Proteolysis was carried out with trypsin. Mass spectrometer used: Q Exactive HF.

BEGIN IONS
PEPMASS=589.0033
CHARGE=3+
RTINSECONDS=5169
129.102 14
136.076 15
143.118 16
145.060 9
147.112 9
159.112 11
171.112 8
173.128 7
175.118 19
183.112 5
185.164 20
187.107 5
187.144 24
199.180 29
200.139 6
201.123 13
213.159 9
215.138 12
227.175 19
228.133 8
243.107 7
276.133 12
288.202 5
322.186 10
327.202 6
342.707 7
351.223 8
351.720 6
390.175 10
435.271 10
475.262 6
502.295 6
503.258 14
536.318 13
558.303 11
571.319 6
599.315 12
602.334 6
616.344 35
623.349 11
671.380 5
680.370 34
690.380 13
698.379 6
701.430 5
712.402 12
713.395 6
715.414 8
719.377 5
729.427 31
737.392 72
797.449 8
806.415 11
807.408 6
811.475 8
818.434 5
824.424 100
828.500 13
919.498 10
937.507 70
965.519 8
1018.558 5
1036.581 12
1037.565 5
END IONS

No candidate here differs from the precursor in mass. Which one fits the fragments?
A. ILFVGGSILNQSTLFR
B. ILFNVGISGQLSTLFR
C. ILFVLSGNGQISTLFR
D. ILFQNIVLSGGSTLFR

Chosen: D (ILFQNIVLSGGSTLFR).

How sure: 99%
Labelled peaks: 145.060: int. SG, 173.128: int. LS-CO, 175.118: y1, 183.112: int. LS-H2O, 185.164: int. IV-CO, 187.144: int. TL-CO, 199.180: a2, 200.139: int. NI-CO, 201.123: int. LS, 213.159: int. IV, 215.138: int. TL, 227.175: b2, 228.133: int. NI, 243.107: int. QN, 276.133: int. FQ, 322.186: y2, 327.202: int. NIV, 390.175: int. FQN, 435.271: y3, 502.295: b4, 503.258: int. LFQN, 536.318: y4, 599.315: b5-NH3, 616.344: b5, 623.349: y5, 680.370: y6, 701.430: a6, 712.402: b6-NH3, 719.377: y7-H2O, 729.427: b6, 737.392: y7, 806.415: y8-H2O, 811.475: b7-NH3, 824.424: y8, 828.500: b7, 919.498: y9-H2O, 937.507: y9, 1018.558: y10-H2O, 1036.581: y10